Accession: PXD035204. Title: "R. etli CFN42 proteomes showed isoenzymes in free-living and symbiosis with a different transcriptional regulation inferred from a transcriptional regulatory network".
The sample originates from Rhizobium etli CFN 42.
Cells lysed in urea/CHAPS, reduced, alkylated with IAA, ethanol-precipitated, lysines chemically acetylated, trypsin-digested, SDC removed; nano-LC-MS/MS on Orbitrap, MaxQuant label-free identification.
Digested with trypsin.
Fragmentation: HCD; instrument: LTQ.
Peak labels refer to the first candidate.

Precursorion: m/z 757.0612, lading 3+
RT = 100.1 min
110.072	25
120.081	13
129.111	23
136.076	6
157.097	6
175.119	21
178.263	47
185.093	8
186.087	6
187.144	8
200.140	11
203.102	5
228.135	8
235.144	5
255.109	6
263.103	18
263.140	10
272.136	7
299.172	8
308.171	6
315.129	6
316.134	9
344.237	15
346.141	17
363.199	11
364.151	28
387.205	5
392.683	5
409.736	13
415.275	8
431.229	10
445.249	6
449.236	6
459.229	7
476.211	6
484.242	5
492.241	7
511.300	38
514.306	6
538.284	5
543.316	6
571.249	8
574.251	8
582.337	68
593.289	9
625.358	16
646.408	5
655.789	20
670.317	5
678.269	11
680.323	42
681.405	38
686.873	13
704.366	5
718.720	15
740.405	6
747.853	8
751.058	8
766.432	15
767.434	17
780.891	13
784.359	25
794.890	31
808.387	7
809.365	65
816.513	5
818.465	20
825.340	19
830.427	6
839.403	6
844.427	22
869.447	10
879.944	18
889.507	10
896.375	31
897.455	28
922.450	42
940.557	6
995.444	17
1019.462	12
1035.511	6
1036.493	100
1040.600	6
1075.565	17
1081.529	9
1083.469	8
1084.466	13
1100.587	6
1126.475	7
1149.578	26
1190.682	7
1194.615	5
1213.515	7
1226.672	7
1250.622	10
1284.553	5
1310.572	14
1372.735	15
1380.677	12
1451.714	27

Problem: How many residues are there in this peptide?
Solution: Number of residues: 22.

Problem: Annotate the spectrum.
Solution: {"175.119": "y1 +R", "511.300": "y5", "582.337": "y6 +A", "681.405": "y7 +V", "818.465": "y8 +H", "409.736": "y8^2", "889.507": "y9 +A", "1075.565": "y11 +GE", "538.284": "y11^2", "1372.735": "y14 +PSL", "686.873": "y14^2", "718.720": "y21^3", "272.136": "b2 +DR", "571.249": "b5 +PSD", "670.317": "b6 +V", "784.359": "b7 +N", "392.683": "b7^2", "1081.529": "b10 +LPS", "1194.615": "b11 +L", "1380.677": "b13 +GE", "1451.714": "b14 +A", "794.890": "b15^2 +H", "844.427": "b16^2 +V", "879.944": "b17^2 +A", "255.109": "b2-17", "751.058": "parent-18^3", "308.171": "int(AHV)", "484.242": "int(PSLGE)", "110.072": "immonium H"}

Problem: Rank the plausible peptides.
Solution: DRPSDVNLPSLGEAHVAPAPAR 99%
Likely interfering peptide: FDTINLESTETSR (2+), giving b2 263.103, y3 363.199, b3 364.151, y4 492.241, y5 593.289, y6 680.323, b6 704.366, y7 809.365, y8 922.450, y9 1036.493, y10 1149.578, y11 1250.622